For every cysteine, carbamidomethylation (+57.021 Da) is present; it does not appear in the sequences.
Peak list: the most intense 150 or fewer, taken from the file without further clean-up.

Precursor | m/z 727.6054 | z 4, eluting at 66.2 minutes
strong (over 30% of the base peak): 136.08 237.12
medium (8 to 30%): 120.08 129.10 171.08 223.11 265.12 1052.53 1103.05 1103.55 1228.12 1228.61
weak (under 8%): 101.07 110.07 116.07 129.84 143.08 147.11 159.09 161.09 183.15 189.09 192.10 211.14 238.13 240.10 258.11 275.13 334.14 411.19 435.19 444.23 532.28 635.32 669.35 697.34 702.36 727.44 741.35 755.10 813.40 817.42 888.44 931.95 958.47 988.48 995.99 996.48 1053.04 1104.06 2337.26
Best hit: TYSTSYTLEDLDREFKAFAHAQWK, probability 0.90
Modifications: none
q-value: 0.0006
Neutral mass: 2906.392 Da
Fragment matches:
- y1, 147.11
- y4, 532.28
- y5, 669.35
- y7^2+, 444.23
- y8, 958.47
- y13^2+, 817.42
- y16^2+, 995.99
- y17^2+, 1052.53
- y18^2+, 1103.05
- y20^2+, 1228.12
- b2, 265.12
- y1-18, 129.10
- b3-18, 334.14
- b4-18, 435.19
- a2, 237.12
- internal-ST-28, 161.09
- internal-ST-18, 171.08
- internal-ST, 189.09
- Q immonium, 101.07
- H immonium, 110.07
- F immonium, 120.08
- Y immonium, 136.08
- W immonium, 159.09
- a2 13C, 238.13
- y17^2+ 13C, 1053.04
- y18^2+ 13C, 1103.55
- y18^2+ 13C2, 1104.06

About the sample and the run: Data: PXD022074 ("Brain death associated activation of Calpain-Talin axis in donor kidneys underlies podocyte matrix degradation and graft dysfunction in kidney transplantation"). Sampled organism(s): Homo sapiens. Recorded for this sample: run type: fraction series; material: kidney cortex biopsy, pooled; fraction: gel slice 12. The proteins underwent trypsin digestion. Run on Q Exactive HF.